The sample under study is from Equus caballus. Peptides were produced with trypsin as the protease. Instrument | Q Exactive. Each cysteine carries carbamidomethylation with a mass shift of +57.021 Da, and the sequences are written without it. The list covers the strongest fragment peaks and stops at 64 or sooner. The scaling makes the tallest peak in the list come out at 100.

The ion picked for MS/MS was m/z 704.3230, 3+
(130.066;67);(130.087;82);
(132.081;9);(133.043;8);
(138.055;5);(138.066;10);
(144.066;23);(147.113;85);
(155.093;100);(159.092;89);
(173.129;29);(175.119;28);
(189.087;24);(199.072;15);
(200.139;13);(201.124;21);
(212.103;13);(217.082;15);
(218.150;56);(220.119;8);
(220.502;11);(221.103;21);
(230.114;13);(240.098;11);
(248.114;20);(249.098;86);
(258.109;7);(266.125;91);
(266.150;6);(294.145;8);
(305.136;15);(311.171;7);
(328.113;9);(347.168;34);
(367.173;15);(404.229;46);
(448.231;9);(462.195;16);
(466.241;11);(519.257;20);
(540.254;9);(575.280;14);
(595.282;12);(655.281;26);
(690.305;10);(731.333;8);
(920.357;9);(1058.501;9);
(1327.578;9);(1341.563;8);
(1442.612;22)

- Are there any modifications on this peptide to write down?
  No, none.

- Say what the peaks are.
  {"y1 +K": 147.113, "y2 +A": 218.150, "y3 +W": 404.229, "y4 +D": 519.257, "y6 +PD": 731.333, "y9 +GRN": 1058.501, "b2 +HQ": 266.125, "b3 +T": 367.173, "b4 +V": 466.241, "b5 +E": 595.282, "y1-NH3": 130.087, "y2-H2O": 200.139, "y2-NH3": 201.124, "b2-H2O": 248.114, "b2-NH3": 249.098, "b4-H2O": 448.231, "NP internal": 212.103, "QT internal": 230.114, "EQ-H2O internal": 240.098, "EQ internal": 258.109, "PDD internal": 328.113, "imm. W": 159.092}

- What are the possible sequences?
  * HQTVEQNTDGRNPDDWAK (near certain)
Probable second peptide in the scan: DTDQDGRGDACDDDIDGDR (3+), giving y1 175.119, b2 217.082, y3 347.168, y4 462.195, y5 575.280, y6 690.305, y8 920.357